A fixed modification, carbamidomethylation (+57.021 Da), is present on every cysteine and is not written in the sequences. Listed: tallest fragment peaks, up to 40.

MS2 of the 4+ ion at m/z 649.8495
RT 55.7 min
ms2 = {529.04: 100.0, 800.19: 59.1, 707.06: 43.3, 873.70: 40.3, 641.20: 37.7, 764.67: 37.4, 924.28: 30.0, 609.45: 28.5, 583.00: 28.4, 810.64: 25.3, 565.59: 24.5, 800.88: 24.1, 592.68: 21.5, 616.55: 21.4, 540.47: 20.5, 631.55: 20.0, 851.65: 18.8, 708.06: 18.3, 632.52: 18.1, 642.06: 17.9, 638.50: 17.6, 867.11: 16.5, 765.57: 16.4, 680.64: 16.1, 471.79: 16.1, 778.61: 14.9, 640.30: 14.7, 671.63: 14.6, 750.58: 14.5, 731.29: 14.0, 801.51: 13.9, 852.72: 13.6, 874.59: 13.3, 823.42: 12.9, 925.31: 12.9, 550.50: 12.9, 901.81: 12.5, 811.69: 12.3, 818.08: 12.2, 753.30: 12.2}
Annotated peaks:
y12++	707.06
y13++ +D	764.67
y14++ +A	800.19
y15++ +F	873.70
y16++ +T	924.28
b5	540.47
b7 +PL	750.58
b8 +T	851.65
b12++	641.20
Best match: KQGLLPLTFADPSDYNKIHPVDK - 90%
PTMs: none; Calculated mass: 2595.3697 Da; Mass error: -0.3 ppm; Explained intensity: 33%; Bond coverage: 7 of 22; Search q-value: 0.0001; From protein: Aconitate hydratase, mitochondrial (Aco2, Q9ER34); Position in protein: 701-723; Precursor neutral mass: 2595.369 Da; Stretches of unproven order: K1-L5, P6-L7, S13-K23

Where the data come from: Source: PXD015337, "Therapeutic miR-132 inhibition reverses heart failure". The origin of the sample is Rattus norvegicus. Conditions of this sample: material: neonatal rat cardiomyocytes, membrane protein fraction. The proteins had been digested by trypsin. Instrument used: Orbitrap Fusion Lumos. Fragment masses are of low resolution, good to about 0.5 m/z.